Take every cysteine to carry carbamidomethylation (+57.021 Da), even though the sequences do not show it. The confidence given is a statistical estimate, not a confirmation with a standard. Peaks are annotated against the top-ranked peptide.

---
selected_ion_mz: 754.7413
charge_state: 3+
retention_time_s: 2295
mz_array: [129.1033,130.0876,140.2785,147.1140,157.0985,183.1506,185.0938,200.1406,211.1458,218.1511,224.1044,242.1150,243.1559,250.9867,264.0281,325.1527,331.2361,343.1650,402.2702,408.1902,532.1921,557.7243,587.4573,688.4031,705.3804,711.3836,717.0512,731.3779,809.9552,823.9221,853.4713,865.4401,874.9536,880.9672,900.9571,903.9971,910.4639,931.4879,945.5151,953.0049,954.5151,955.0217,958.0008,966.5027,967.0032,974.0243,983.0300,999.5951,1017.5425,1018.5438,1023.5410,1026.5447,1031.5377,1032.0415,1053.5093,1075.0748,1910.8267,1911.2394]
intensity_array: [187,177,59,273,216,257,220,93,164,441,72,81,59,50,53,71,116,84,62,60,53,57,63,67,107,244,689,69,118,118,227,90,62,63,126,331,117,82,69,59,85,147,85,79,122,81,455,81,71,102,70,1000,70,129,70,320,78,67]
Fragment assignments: 147.11 [y1 +K]; 218.15 [y2 +A]; 331.24 [y3 +I]; 402.27 [y4 +A]; 688.40 [y7 +GQT]; 999.60 [y10 +PTI]; 809.96 [y15^2]; 853.47 [y16^2 +S]; 904.00 [y17^2 +T]; 954.52 [y18^2 +T]; 983.03 [y19^2 +G]; 1026.54 [y20^2 +S]; 1075.07 [y21^2 +P]; 717.05 [y21^3]; 211.15 [b2 +IP]; 731.38 [b14^2]; 966.50 [b19^2]; 129.10 [y1-H2O]; 130.09 [y1-NH3]; 200.14 [y2-H2O]; 945.52 [y18-H2O^2]; 974.02 [y19-H2O^2]; 1017.54 [y20-H2O^2]; 183.15 [a2]; 157.10 [PS-CO internal]; 185.09 [PS internal]; 224.10 [PSG-H2O internal]; 242.12 [PSG internal]; 343.17 [PSGT internal]; 955.02 [y18^2+i]; 967.00 [b19^2+i]
Rank 1: IPSGTTSTQSFRPTIGQTAIAK
Conf.: very strong
Molecular formula: C98H164N28O33 | Error: +0.2 ppm | Observed mass: 2261.202 Da | Order not fixed by the main ion series: T8-R12, P13-T14, G16-T18

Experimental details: The proteins were cleaved with trypsin. The measurements used Orbitrap Exploris 480 as the mass spectrometer and HCD for fragmentation.